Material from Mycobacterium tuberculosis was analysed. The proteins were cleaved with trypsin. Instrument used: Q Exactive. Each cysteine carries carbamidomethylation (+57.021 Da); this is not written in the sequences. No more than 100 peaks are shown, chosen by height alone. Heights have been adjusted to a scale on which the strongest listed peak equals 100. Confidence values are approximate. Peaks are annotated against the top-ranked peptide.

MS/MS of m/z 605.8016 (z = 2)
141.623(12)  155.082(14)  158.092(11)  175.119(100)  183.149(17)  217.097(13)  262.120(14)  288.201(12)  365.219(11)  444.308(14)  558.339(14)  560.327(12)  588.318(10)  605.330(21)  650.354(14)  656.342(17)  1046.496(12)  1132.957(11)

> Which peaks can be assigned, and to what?
158.092: y(1)-NH3, 175.119: y(1), 262.120: b(2), 444.308: y(3), 558.339: y(4), 656.342: y(5)-NH3, 1046.496: y(8)-NH3

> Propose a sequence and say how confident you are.
FNEFDNLRR [99%]

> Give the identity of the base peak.
The identity of the m/z 175.119 peak is y(1): the last residue (R), charge 1+.